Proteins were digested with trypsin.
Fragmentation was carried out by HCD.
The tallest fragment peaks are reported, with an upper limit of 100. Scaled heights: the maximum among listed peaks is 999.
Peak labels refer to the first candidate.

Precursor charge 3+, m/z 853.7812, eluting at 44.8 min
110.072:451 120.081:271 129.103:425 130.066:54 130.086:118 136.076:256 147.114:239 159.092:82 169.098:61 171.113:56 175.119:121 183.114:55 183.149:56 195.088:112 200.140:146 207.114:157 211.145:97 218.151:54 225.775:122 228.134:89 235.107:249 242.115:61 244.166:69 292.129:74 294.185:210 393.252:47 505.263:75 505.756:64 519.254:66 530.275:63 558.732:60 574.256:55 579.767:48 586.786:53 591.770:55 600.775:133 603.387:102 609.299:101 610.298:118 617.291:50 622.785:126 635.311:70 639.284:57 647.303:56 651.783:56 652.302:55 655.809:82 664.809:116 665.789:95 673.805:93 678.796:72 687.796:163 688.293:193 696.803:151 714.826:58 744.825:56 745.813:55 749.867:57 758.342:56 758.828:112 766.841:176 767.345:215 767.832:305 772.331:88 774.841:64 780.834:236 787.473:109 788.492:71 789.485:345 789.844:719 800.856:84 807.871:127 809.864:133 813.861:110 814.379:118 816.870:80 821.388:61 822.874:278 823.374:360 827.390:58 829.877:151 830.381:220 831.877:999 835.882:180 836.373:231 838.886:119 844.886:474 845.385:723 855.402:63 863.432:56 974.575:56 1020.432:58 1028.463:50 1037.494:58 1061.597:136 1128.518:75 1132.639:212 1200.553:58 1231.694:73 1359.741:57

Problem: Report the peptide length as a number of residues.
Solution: Residue count: 25.

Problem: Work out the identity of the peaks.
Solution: 147.11 (y1 +K), 294.19 (y2 +F), 393.25 (y3 +V), 603.39 (y5 +PL), 974.58 (y9), 1061.60 (y10 +S), 1132.64 (y11 +A), 1231.69 (y12 +V), 1359.74 (y13 +Q), 195.09 (b2 +HG), 610.30 (b6), 1037.49 (b11), 519.25 (b11++), 1200.55 (b12 +Y), 600.78 (b12++), 664.81 (b13++ +Q), 749.87 (b15++ +VA), 129.10 (y1-H2O), 130.09 (y1-NH3), 591.77 (b12-H2O++), 655.81 (b13-H2O++), 242.12 (int(PGS)), 110.07 (H immonium), 120.08 (F immonium), 136.08 (Y immonium)

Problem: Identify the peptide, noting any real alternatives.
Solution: HGTEGKPGSSVYQVASSAVNPLVFK
Assignment confidence: 0.99

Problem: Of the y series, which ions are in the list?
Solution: y1, y2, y3, y5, y9, y10, y11, y12 and y13.

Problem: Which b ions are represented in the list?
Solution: b2, b6, b11, b12, b13 and b15.

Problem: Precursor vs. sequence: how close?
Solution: The theoretical m/z is 853.7782, which gives an error of +3.5 ppm.